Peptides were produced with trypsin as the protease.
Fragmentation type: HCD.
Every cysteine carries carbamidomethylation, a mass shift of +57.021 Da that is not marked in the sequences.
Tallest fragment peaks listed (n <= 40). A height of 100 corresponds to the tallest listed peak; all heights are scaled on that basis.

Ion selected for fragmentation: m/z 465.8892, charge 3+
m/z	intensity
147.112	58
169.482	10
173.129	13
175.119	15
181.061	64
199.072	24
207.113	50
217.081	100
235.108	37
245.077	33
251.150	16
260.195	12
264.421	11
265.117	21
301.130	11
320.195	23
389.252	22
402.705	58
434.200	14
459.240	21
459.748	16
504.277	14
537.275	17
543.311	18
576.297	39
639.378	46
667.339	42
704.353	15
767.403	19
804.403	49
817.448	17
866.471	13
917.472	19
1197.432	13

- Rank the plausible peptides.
  DESFIHYDNKK
Match confidence: firm, 99%
Other candidates: -

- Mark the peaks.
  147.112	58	y1
169.482	10	?
173.129	13	?
175.119	15	?
181.061	64	?
199.072	24	?
207.113	50	internal SF-CO
217.081	100	a2
235.108	37	internal SF
245.077	33	b2
251.150	16	internal IH
260.195	12	?
264.421	11	?
265.117	21	?
301.130	11	internal HY
320.195	23	?
389.252	22	y3
402.705	58	y6++
434.200	14	?
459.240	21	y7++
459.748	16	?
504.277	14	y4
537.275	17	?
543.311	18	?
576.297	39	y9++
639.378	46	?
667.339	42	y5
704.353	15	?
767.403	19	?
804.403	49	y6
817.448	17	?
866.471	13	?
917.472	19	y7
1197.432	13	?

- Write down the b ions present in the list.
  b2.

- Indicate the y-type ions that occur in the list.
  y1, y3, y4, y5, y6, y7 and y9.